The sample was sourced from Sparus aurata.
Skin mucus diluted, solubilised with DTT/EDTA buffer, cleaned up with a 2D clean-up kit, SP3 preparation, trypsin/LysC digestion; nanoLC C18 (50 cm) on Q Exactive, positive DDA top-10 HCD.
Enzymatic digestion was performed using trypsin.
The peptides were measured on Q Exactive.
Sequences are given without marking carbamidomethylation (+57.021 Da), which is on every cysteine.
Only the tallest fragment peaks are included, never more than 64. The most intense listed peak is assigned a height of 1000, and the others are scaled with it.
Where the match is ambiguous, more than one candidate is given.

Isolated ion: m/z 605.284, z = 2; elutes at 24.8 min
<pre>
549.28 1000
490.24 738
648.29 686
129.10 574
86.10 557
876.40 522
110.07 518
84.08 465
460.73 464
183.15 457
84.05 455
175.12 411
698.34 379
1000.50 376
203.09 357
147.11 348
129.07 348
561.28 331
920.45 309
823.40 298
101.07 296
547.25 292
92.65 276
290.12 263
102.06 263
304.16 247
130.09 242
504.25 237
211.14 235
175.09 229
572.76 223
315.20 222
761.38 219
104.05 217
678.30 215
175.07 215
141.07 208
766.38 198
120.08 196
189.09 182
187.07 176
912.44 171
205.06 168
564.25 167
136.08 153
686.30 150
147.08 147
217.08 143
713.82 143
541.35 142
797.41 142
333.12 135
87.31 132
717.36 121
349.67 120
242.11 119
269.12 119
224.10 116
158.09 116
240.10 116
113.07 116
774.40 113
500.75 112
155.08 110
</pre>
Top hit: MASPGCSSVSVK
Match confidence: 90%
Mods: only the fixed ones
Calculated monoisotopic mass: 1208.5529 Da
Matched intensity: 25%
Organism: Sparus aurata
Neutral mass: 1208.553 Da
Identified fragments: y1 +K = 147.11, y7 = 766.38, y8 +G = 823.40, y9 +P = 920.45, y9²⁺ = 460.73, y10²⁺ +S = 504.25, b2 +MA = 203.09, b3 +S = 290.12, y1-H2O = 129.10, y1-NH3 = 130.09, y3-H2O = 315.20, a2 = 175.09, Imm-K-NH3 = 84.08, Imm-M = 104.05
Further peaks fit a co-eluting peptide: M(ox)GQDLTNEER, charge 2, m/z 604.76; its peaks: y1 = 175.12, b2 = 205.06, y2 = 304.16, b3 = 333.12, y4 = 547.25, y5 = 648.29, y6 = 761.38, y7 = 876.40